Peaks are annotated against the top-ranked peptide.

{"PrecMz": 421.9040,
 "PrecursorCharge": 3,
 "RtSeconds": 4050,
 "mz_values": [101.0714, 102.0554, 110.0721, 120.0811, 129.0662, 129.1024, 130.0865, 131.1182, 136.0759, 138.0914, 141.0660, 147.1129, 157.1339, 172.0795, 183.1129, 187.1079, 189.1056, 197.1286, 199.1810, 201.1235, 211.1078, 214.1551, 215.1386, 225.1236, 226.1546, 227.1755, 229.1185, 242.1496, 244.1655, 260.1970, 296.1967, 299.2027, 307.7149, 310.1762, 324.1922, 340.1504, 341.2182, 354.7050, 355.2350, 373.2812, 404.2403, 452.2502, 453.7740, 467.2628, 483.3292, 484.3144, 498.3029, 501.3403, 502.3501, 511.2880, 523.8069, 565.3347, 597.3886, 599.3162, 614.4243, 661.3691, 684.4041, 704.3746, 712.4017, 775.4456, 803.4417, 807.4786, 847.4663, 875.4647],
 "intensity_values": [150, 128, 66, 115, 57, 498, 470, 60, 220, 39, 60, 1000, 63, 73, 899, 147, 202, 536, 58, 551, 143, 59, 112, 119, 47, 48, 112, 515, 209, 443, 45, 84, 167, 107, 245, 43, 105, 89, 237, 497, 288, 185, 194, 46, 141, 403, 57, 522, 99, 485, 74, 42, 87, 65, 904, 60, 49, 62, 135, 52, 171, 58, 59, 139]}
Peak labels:
147.11 → y1
310.18 → y2
354.71 → y5 2+
807.48 → y6
404.24 → y6 2+
453.77 → y7 2+
511.29 → y8 2+
712.40 → b6
129.10 → y1-H2O
130.09 → y1-NH3
225.12 → b2-H2O
340.15 → b3-H2O
102.06 → a1
215.14 → a2
684.40 → a6
498.30 → VREI internal
136.08 → Imm-Y
First choice: ELDVVREIYK (almost certain, 99%)
Precursor error: +2.5 ppm | Explained intensity: 31% | Taxon: Mus musculus

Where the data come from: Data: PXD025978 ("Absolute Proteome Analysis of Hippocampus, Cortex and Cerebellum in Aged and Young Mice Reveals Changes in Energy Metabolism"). The specimen is from Mus musculus. Sample details: strain: C57BL/10J; extract: SDS lysate, MED FASP LysC and trypsin digest. Digestion was done with trypsin. Fragmentation: HCD; instrument: Q Exactive HF.